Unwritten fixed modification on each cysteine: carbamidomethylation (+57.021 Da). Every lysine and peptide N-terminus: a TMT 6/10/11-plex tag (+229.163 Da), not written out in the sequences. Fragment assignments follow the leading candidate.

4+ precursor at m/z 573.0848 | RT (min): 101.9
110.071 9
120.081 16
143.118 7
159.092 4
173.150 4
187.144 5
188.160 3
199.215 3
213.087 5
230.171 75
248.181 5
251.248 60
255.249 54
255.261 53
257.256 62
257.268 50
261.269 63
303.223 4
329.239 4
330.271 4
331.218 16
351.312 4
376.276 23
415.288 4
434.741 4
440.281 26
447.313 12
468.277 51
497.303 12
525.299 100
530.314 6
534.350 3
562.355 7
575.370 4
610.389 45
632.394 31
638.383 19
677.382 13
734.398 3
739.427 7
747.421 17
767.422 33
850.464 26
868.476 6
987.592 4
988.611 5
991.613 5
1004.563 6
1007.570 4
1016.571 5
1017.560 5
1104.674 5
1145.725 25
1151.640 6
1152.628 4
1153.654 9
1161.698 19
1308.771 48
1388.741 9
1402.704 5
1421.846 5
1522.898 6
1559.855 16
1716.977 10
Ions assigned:
m/z 376.276: y1
m/z 447.313: y2
m/z 575.370: y3
m/z 632.394: y4
m/z 747.421: y5
m/z 1104.674: y6
m/z 1161.698: y7
m/z 1308.771: y8
m/z 1421.846: y9
m/z 1522.898: y10
m/z 331.218: b1
m/z 468.277: b2
m/z 525.299: b3
m/z 638.383: b4
m/z 767.422: b5
m/z 868.476: b6
m/z 434.741: b6^2+
m/z 850.464: b6-H2O
m/z 303.223: a1
m/z 440.281: a2
m/z 497.303: a3
m/z 610.389: a4
m/z 739.427: a5
m/z 415.288: int(GK)
m/z 530.314: int(GKN[Deamidated])
m/z 562.355: int(FGK)
m/z 677.382: int(FGKN[Deamidated])
m/z 110.071: Imm-H
m/z 120.081: Imm-F
m/z 230.171: intact tag
Potential peptides:
1. THGIETIFGKN[Deamidated]GQAK [0.99]
Calculated monoisotopic mass: 2288.3097 Da; Mass error: +0.2 ppm; Bonds covered: 14 of 14; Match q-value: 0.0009; Source protein: VWFD domain-containing protein (MGAL_10B092382A, A0A8B6HNF8); Protein positions: 1971-1985; Taxon: Mytilus galloprovincialis; Residues whose order the peaks leave open: none

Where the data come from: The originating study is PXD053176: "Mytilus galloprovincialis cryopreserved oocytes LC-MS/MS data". Species: Mytilus galloprovincialis. Recorded for this sample: material: oocytes; multiplexed conditions: seawater control, DMSO 1.5 M, ethylene glycol 1.5 M, each cryoprotectant with flash freezing or monitored slow freezing; fraction: 6. For digestion, trypsin was used. Run on LTQ Orbitrap Elite.